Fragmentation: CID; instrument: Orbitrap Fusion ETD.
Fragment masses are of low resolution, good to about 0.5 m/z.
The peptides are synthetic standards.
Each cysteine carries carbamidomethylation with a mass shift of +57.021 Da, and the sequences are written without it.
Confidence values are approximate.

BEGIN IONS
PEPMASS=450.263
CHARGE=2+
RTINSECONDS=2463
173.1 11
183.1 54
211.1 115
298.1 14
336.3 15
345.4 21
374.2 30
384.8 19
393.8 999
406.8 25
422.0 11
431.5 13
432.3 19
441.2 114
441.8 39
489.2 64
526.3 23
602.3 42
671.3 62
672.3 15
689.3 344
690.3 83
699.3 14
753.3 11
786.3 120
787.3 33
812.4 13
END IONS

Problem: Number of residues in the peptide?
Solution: 8 residues long.

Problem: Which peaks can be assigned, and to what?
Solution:
183.1  a2
211.1  b2
298.1  b3
345.4  y6²⁺
374.2  y3
393.8  y7²⁺
441.2  precursor-H2O²⁺
489.2  y4
526.3  b5
602.3  y5
671.3  y6-H2O
689.3  y6
690.3  y6 M+1
753.3  b7
786.3  y7
787.3  y7 M+1

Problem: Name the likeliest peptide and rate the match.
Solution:
#1 LPSIDNIK (almost certain, 99%)

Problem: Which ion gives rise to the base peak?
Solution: The ion observed at m/z 393.8 is y7²⁺. It represents the last 7 residues (PSIDNIK), charge 2+.

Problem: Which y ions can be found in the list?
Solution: y3, y4, y5, y6 and y7.

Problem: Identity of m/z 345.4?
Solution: What appears at m/z 345.4 is y6²⁺, namely the last 6 residues (SIDNIK), charge 2+.

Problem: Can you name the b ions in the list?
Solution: b2, b3, b5 and b7.